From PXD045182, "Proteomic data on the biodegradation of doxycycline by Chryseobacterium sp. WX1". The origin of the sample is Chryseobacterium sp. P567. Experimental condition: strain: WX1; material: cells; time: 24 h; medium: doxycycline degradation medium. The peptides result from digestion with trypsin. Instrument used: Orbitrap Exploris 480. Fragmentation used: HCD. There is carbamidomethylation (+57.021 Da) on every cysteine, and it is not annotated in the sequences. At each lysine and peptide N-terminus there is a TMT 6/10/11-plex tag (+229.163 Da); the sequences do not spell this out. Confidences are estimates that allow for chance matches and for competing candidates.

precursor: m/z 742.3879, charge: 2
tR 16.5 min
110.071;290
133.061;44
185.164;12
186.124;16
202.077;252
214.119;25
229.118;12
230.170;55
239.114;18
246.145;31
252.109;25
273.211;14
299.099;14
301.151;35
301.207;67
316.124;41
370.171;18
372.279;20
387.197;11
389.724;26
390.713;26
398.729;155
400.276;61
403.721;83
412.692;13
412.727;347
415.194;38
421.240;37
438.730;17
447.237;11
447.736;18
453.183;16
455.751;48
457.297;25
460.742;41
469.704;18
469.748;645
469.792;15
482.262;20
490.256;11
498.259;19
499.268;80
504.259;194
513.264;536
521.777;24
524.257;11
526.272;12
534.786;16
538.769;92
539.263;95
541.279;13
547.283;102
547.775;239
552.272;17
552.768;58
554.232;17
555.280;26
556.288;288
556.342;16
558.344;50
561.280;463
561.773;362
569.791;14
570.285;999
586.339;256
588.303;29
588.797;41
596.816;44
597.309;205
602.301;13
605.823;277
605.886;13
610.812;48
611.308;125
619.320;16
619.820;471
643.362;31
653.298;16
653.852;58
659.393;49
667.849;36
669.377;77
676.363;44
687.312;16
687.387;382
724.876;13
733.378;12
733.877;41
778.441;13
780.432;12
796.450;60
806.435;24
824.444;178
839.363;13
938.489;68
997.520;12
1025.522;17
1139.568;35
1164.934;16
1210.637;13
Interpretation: AVGETHNSNVLN (99%)
PTMs: only the fixed ones
Formula: C59[13C]4H103N18[15N]O22
Calculated mass: 1482.7630 Da
Mass error: -1.2 ppm
Cleavages seen: 11 of 11
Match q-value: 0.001
Cleavage: one end was not made by the enzyme
Assigned peaks: 110.07 immonium H; 133.06 y1; 186.12 int NV-28; 214.12 int NV; 229.12 y2-17; 230.17 tag ion; 239.11 int TH; 246.15 y2; 252.11 int HN; 273.21 a1; 301.15 int SNV; 301.21 b1; 316.12 int NSN; 372.28 a2; 400.28 b2; 403.72 b6-18^2; 412.73 b6^2; 415.19 int NSNV; 453.18 int HNSN; 457.30 b3; 460.74 b7-18^2; 469.75 b7^2; 504.26 b8-18^2; 513.26 b8^2; 558.34 a4; 561.28 b9-18^2; 561.77 b9-17^2; 570.29 b9^2; 586.34 b4; 610.81 b10-18^2; 611.31 b10-17^2; 619.82 b10^2; 659.39 a5; 667.85 b11-17^2; 669.38 b5-18; 676.36 b11^2; 687.39 b5; 733.38 precursor-18^2; 733.88 precursor-17^2; 796.45 a6; 806.44 b6-18; 824.44 b6; 938.49 b7; 997.52 a8; 1025.52 b8; 1139.57 b9